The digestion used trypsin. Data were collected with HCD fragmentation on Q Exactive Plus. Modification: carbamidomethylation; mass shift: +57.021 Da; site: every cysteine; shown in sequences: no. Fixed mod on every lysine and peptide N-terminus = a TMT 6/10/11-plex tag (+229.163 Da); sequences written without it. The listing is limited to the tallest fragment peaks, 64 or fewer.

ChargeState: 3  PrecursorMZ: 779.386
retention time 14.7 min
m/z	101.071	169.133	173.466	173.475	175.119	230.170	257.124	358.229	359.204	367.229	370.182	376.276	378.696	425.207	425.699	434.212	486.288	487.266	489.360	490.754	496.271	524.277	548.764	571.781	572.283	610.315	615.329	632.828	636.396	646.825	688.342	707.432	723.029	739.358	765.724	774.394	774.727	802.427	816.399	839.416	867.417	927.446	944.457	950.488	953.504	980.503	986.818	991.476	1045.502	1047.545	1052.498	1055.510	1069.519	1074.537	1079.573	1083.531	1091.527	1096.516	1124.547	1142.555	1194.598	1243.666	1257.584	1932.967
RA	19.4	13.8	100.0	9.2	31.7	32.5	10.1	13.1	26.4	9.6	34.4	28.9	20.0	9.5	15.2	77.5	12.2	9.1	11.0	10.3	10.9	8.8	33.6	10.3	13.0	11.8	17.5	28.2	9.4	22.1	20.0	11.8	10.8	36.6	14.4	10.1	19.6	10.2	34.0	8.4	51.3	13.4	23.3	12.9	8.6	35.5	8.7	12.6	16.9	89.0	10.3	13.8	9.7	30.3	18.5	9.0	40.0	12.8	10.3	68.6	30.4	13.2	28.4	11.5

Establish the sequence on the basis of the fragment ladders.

The precursor's neutral mass is 2335.136 Da, given m/z 779.386 and charge 3+.

Reading the y ions from the C-terminus, with water plus a proton (19.018) as the start:
y1 175.119: +156.101 = R
y3 359.204: +184.085 = possibly P + S
y4 487.266: +128.062 = Q
y6 688.342: +201.076 = possibly N + S
y7 816.399: +128.057 = Q
y8 944.457: +128.058 = Q
y9 1045.502: +101.045 = T
y10 1142.555: +97.053 = P
y11 1257.584: +115.029 = D
Step from the last y ion to MH+: 1078.56 = a stretch of undetermined residues

b-ion series, N-terminus onward, starting at 1.007 (a proton):
b1 367.229: +366.222 = H with the terminal +229.16
b2 496.271: +129.042 = E
b3 610.315: +114.044 = N
b4 739.358: +129.043 = E
b5 867.417: +128.059 = Q
b6 980.503: +113.086 = L/I
b7 1079.573: +99.070 = V
b8 1194.598: +115.025 = D

These steps get as far as HENEQLVDPTQQ<201.076>Q<184.085>R, leaving the gaps open. Read L as L or I.

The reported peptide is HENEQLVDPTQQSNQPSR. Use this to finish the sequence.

SN accounts for the 201.076 gap (calc. 201.075).
PS accounts for the 184.085 gap (calc. 184.085).
Whole peptide: calculated 2335.136 Da, measured 2335.136.

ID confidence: very high
Matched peaks:
Q immonium	101.071
y1+	175.119
tag ion	230.170
QQ internal	257.124
y3+	359.204
b1+	367.229
b4++	370.182
b5-H2O++	425.207
b5-NH3++	425.699
b5++	434.212
y4+	487.266
b6++	490.754
b2+	496.271
y10++	571.781
y10++ M+1	572.283
b3+	610.315
y6+	688.342
b4+	739.358
y7+	816.399
a5+	839.416
b5+	867.417
y8+	944.457
b6+	980.503
y9+	1045.502
b7+	1079.573
y10-H2O+	1124.547
y10+	1142.555
b8+	1194.598
y11+	1257.584